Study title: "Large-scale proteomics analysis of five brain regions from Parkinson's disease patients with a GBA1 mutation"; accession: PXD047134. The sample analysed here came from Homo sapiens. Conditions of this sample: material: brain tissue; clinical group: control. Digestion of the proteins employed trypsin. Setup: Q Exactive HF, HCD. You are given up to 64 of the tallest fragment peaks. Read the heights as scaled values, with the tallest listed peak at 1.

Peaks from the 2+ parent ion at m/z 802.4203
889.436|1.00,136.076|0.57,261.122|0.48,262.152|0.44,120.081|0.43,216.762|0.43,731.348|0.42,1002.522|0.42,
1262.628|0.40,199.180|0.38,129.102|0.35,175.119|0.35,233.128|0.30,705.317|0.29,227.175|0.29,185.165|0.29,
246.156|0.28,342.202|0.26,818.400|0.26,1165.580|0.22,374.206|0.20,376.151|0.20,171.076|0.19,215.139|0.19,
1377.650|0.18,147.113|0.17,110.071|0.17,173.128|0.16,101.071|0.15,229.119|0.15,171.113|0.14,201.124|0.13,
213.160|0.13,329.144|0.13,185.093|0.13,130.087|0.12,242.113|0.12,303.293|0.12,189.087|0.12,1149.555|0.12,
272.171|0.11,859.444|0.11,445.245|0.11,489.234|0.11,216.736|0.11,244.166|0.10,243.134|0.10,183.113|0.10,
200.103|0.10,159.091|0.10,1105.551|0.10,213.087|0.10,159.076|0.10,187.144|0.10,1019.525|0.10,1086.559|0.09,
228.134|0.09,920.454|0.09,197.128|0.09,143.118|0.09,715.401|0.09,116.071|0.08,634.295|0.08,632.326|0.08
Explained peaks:
- 175.12: y1 +R
- 262.15: y2 +S
- 705.32: y6
- 818.40: y7 +L
- 889.44: y8 +A
- 1002.52: y9 +I
- 1165.58: y10 +Y
- 1262.63: y11 +P
- 1377.65: y12 +D
- 227.18: b2 +LL
- 342.20: b3 +D
- 715.40: b6 +PYI
- 199.18: a2
- 329.14: internal-NVD
- 374.21: internal-PYI
- 376.15: internal-DPY
- 445.25: internal-PYIA
- 489.23: internal-LDPY
- 136.08: Y immonium
Top hit: LLDPYIALNVDDSR [99%]
Formula: C71H114N18O24
Monoisotopic mass: 1602.8253 Da
Precursor mass error: +0.4 ppm
Matched intensity: 45%
Bonds covered: 9 of 13
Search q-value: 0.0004
Source protein: Protein kinase C epsilon type (PRKCE, Q02156)
Termini: one end was not made by the enzyme
Order not shown by the fragments: N9-D12